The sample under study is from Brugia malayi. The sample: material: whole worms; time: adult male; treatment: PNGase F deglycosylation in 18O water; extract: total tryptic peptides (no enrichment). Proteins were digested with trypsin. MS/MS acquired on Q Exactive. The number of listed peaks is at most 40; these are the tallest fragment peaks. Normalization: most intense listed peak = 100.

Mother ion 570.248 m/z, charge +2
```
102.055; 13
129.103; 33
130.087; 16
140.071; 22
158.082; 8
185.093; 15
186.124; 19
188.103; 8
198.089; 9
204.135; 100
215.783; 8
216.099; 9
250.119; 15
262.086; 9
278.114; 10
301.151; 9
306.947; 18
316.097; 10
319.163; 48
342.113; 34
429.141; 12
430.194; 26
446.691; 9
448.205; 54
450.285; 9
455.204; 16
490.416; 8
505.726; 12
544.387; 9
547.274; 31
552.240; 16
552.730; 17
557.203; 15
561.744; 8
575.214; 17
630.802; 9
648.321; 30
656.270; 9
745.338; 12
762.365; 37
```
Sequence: ETM[Oxidation]NTVEDGK
Confidence in the match: 0.99
Mods: oxidation on M3 | Intensity explained: 67% | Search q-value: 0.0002 | Measured neutral mass: 1138.481 Da | Order not shown by the fragments: G9-K10
Interpreted peaks: {"y2+": 204.14, "y4+": 448.21, "y3+": 319.16, "y7+": 762.37, "y1-H2O+": 129.10, "y5+": 547.27, "y6+": 648.32, "y4-H2O+": 430.19, "y2-H2O+": 186.12, "b5-H2O+": 575.21, "y1-NH3+": 130.09, "y8++": 455.20, "a1+": 102.06, "y7-NH3+": 745.34, "y9++": 505.73, "internal M[Oxidation]N": 262.09, "y8-NH3++": 446.69, "internal NT": 216.10, "y3-H2O+": 301.15, "internal NT-H2O": 198.09, "internal NT-CO": 188.10}